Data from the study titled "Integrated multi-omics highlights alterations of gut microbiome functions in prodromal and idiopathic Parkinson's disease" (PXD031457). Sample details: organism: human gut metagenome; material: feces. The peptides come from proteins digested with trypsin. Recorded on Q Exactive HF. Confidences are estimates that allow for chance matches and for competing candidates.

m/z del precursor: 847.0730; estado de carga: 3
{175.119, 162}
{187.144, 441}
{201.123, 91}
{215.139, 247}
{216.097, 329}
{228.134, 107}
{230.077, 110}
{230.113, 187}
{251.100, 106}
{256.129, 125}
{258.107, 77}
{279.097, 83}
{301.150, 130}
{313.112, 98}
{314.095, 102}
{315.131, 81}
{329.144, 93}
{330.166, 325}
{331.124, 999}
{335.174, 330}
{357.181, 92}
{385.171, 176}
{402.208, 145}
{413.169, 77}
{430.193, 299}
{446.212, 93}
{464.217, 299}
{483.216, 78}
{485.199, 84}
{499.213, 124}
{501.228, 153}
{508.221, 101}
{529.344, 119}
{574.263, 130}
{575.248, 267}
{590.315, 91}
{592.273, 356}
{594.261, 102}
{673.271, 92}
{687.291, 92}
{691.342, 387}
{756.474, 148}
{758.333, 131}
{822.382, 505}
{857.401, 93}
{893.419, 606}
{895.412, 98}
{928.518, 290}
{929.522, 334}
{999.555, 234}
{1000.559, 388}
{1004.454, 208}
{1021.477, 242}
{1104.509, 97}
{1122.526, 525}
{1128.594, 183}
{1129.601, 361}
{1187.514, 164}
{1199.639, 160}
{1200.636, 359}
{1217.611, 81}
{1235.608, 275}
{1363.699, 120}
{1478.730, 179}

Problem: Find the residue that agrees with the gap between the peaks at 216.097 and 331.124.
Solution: The difference is 115.027, which corresponds to aspartate (D), residue mass 115.027.

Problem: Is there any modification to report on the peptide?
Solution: No.

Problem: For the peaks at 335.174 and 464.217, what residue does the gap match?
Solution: For a gap of 129.043, the match is glutamate (E), with residue mass 129.043.

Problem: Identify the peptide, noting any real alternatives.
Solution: TNDVAGDGTTTATVLTQAMVQEGMK 0.99

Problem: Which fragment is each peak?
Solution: b(3)+ = 331.124 | y(8)+ = 893.419 | y(10)+ = 1122.526 | y(7)+ = 822.382 | LT-CO internal = 187.144 | y(6)+ = 691.342 | y(5)+ = 592.273 | y(3)+ = 335.174 | b(2)+ = 216.097 | b(4)+ = 430.193 | y(4)+ = 464.217 | y(11)+ = 1235.608 | y(5)-NH3+ = 575.248 | LT internal = 215.139 | y(9)+ = 1021.477 | y(9)-NH3+ = 1004.454 | TQ internal = 230.113 | b(13)-H2O+ = 1187.514 | b(5)+ = 501.228 | TQA internal = 301.150 | y(5)-H2O+ = 574.263 | ND internal = 230.077 | VQ internal = 228.134 | b(3)-NH3+ = 314.095 | b(3)-H2O+ = 313.112 | y(10)-H2O+ = 1104.509 | NDV internal = 329.144 | b(7)+ = 673.271 | TV internal = 201.123 | QEG internal = 315.131 | b(5)-H2O+ = 483.216 | QE internal = 258.107 | b(4)-NH3+ = 413.169

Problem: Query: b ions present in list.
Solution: b2, b3, b4, b5 and b7.

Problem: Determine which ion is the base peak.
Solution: Assignment for m/z 331.124: b(3)+, i.e. the first 3 residues (TND), charge 1+.